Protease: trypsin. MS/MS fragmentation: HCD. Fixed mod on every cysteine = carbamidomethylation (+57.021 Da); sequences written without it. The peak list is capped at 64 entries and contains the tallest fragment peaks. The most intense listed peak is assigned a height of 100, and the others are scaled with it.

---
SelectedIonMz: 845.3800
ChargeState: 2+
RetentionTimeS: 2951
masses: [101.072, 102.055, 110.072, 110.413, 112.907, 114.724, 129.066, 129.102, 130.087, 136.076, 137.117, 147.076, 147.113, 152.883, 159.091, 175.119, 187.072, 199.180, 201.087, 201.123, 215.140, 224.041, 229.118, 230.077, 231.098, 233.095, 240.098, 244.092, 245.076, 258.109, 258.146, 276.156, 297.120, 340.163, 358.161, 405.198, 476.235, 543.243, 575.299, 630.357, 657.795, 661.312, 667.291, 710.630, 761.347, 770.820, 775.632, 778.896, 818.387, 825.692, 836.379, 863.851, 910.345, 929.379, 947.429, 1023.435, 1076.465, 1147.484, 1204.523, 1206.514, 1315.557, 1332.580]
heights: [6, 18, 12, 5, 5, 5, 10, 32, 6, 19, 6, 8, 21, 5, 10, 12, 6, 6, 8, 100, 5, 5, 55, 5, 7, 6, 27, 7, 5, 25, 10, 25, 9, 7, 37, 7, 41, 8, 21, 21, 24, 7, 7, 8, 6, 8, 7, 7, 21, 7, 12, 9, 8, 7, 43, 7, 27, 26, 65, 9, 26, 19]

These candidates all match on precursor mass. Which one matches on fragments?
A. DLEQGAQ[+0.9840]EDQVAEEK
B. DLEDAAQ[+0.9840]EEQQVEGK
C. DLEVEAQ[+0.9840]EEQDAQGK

A, sequence DLEQGAQ[+0.9840]EDQVAEEK.

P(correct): 0.99
Annotated peaks: imm(Q) at 101.072 | imm(E) at 102.055 | int. GA at 129.066 | y1-H2O at 129.102 | y1-NH3 at 130.087 | y1 at 147.113 | int. AQ[+0.9840] at 201.087 | a2 at 201.123 | b2 at 229.118 | int. EQ-H2O at 240.098 | int. DQ at 244.092 | int. ED at 245.076 | int. EQ at 258.109 | y2-H2O at 258.146 | y2 at 276.156 | b3 at 358.161 | y3 at 405.198 | y4 at 476.235 | b5 at 543.243 | y5 at 575.299 | y12-H2O^2 at 657.795 | y7 at 818.387 | parent-H2O^2 at 836.379 | y8 at 947.429 | y9 at 1076.465 | y11 at 1204.523 | y12-NH3 at 1315.557 | y12 at 1332.580